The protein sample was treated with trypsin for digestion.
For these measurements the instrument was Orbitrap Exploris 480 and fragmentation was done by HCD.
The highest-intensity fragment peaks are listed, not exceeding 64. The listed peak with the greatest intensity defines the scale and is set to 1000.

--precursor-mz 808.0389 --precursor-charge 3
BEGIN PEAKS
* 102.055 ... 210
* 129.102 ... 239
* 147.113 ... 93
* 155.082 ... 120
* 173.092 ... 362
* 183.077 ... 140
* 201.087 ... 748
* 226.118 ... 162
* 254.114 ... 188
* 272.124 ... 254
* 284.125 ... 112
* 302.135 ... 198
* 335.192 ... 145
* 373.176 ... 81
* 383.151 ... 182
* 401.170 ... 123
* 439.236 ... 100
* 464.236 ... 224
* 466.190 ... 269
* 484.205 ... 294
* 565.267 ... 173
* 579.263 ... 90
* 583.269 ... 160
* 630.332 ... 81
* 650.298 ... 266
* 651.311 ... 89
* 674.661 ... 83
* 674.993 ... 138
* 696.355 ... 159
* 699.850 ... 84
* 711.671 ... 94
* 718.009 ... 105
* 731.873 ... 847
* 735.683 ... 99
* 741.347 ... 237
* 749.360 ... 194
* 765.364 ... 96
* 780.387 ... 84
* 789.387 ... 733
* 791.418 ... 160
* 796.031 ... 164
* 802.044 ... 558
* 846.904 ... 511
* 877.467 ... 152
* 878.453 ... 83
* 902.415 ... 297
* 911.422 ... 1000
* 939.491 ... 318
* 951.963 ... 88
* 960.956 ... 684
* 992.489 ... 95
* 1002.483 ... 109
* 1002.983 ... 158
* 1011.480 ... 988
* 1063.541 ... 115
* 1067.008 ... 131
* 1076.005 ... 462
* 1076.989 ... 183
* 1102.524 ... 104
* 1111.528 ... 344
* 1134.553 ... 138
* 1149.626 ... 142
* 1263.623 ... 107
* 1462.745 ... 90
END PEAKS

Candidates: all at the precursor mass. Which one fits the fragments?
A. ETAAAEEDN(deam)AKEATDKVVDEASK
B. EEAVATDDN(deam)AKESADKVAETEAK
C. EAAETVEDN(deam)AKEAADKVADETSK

Answer: C

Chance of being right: 90%
Matched peaks: 102.06 is a(1)+, 129.10 is y(1)-H2O+, 147.11 is y(1)+, 173.09 is a(2)+, 183.08 is b(2)-H2O+, 201.09 is b(2)+, 254.11 is b(3)-H2O+, 272.12 is b(3)+, 284.13 is internal AET-H2O, 302.14 is internal AET, 335.19 is y(3)+, 373.18 is a(4)+, 401.17 is b(4)+, 439.24 is y(8)++, 464.24 is y(4)+, 484.21 is b(5)-H2O+, 579.26 is y(5)+, 583.27 is b(6)-H2O+, 650.30 is y(6)+, 696.36 is y(13)++, 731.87 is y(14)++, 741.35 is y(21)+++, 749.36 is y(7)+, 780.39 is y(15)-H2O++, 789.39 is y(15)++, 802.04 is parent-H2O+++, 846.90 is y(16)++, 877.47 is y(8)+, 902.42 is y(17)-H2O++, 911.42 is y(17)++, 951.96 is y(18)-H2O++, 960.96 is y(18)++, 992.49 is y(9)+, 1002.48 is y(19)-H2O++, 1002.98 is y(19)-H2O++ 13C, 1011.48 is y(19)++, 1063.54 is y(10)+, 1067.01 is y(20)-H2O++, 1076.01 is y(20)++, 1102.52 is y(21)-H2O++, 1111.53 is y(21)++, 1134.55 is y(11)+, 1263.62 is y(12)+, 1462.75 is y(14)+